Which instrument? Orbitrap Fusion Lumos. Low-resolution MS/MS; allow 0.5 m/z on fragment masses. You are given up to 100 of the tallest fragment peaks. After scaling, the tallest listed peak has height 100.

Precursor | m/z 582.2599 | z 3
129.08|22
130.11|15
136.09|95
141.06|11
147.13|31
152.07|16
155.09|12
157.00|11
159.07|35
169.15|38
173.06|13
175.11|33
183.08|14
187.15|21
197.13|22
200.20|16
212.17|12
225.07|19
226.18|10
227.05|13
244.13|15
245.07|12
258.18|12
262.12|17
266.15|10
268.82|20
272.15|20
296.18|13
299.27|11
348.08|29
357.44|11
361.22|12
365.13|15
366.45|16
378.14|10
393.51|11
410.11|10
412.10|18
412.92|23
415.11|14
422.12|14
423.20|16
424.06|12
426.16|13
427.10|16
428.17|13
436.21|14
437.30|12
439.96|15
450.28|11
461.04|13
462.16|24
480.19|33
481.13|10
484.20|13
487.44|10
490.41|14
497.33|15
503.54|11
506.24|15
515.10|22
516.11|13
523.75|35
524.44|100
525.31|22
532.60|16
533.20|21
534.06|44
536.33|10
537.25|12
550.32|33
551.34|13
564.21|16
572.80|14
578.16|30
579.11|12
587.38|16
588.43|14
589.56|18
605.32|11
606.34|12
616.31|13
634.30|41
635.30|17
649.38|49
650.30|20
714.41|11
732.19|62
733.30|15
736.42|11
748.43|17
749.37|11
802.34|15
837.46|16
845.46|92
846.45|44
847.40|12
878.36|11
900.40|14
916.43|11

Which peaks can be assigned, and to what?
y1 175.11, a2 197.13, b2 225.07, y2-H2O 244.13, y2 262.12, b3 296.18, b4-H3PO4 365.13, b8²⁺ 415.11, y8²⁺ 423.20, y4 436.21, b5-H3PO4 480.19, b5-H3PO4 iso1 481.13, y5-NH3 533.20, y5 550.32, y5 iso1 551.34, b5 578.16, b5 iso1 579.11, b13-H3PO4²⁺ 606.34, b7-H3PO4 634.30, b7-H3PO4 iso1 635.30, y6 649.38, y6 iso1 650.30, b7 732.19, b7 iso1 733.30, y7 748.43, b9-H3PO4 802.34, y8 845.46, y8 iso1 846.45, b9 900.40, y9 916.43

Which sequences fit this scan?
HSAS(+79.97)DPGPAPVVNSSSR (95%) or HS(+79.97)ASDPGPAPVVNSSSR (5%)
Same sequence; the site is what is uncertain.

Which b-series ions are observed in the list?
b2, b3, b5, b7, b8 and b9.